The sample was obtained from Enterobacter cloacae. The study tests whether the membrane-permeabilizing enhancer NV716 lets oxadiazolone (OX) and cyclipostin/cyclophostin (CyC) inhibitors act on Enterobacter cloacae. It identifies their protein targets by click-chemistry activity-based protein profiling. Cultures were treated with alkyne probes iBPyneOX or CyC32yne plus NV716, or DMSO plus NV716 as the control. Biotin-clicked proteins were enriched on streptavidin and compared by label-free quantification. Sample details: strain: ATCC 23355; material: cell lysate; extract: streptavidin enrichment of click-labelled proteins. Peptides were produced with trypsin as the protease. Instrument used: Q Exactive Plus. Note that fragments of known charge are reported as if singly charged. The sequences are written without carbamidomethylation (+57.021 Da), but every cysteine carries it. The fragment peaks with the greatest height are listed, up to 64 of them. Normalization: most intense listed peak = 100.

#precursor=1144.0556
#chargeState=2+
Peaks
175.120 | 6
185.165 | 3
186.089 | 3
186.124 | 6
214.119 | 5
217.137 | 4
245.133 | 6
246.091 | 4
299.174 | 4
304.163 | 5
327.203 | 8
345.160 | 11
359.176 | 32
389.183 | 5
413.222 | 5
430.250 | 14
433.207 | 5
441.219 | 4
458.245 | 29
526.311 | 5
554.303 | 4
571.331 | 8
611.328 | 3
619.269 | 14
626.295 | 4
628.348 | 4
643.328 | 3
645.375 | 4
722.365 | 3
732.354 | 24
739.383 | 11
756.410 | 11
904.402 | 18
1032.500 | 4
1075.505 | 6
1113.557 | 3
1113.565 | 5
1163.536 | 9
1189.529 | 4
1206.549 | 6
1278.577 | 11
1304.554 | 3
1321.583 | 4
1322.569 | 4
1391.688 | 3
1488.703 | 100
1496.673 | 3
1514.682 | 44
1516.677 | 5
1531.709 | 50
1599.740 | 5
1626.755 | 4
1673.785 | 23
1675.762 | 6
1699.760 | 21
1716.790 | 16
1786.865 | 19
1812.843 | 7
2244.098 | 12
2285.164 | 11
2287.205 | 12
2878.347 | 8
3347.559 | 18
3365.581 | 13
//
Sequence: IMNVLGQPIDMK(+43.01)GDIGEEER
Conf.: fairly high, 90%
Runners-up: none found
PTMs: carbamylation on K12 | Formula: C95H159N27O34S2 | Precursor error: -0.8 ppm | Share of listed intensity explained: 57% | Protein match: ATP synthase subunit beta (atpD, A0ABD0BT61) | Protein positions: 88-107 | Observed mass: 2286.097 Da
Peaks accounted for:
mz,ion
175.120,y1
186.089,internal-GQ
186.124,internal-NV-CO
214.119,internal-NV
217.137,a2
245.133,b2
246.091,internal-MN
299.174,internal-LGQ
304.163,y2
327.203,internal-NVL
345.160,internal-MNV
359.176,b3
430.250,a4
433.207,y3
441.219,b4-NH3
458.245,b4
554.303,b5-NH3
571.331,b5
611.328,b6-NH3
619.269,y5
628.348,b6
732.354,y6
739.383,b7-NH3
756.410,b7
904.402,y8
1075.505,y9
1189.529,y10-NH3
1206.549,y10
1304.554,y11-NH3
1321.583,y11
1514.682,y13-NH3
1531.709,y13
1699.760,y15-NH3
1716.790,y15
1812.843,y16-NH3